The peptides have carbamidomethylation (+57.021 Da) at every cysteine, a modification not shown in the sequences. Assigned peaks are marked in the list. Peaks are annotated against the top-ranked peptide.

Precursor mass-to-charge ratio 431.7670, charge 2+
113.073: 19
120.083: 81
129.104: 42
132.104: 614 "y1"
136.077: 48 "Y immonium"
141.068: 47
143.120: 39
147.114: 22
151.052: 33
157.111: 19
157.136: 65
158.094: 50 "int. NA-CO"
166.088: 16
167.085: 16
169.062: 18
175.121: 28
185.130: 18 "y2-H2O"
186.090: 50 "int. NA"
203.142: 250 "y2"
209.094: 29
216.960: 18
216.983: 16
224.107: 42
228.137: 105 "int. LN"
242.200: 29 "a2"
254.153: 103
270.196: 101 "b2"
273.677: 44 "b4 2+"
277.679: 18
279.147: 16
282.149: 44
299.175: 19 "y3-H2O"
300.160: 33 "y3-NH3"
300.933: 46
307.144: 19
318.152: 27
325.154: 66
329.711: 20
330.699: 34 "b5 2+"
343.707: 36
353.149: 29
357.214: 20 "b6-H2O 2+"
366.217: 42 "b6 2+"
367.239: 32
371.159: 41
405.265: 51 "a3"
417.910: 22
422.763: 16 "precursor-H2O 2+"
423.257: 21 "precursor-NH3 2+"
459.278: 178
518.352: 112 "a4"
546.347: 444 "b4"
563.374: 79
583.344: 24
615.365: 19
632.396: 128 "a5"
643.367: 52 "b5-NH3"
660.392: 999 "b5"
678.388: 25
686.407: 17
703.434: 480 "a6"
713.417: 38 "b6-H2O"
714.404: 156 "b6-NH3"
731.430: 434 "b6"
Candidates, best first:
1) RIYLNAL 0.90
PTMs: none | Precursor error: +14.1 ppm | Share of listed intensity explained: 76% | Bond coverage: 4 of 6 | Measured neutral mass: 861.519 Da | Residues whose order the peaks leave open: R1-I2, Y3-L4

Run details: Sample conditions: material: bacterial cells; medium: meat simulation medium; time: exponential growth phase. The digest was prepared with trypsin. MS2 spectra: HCD, acquired on Q Exactive HF-X.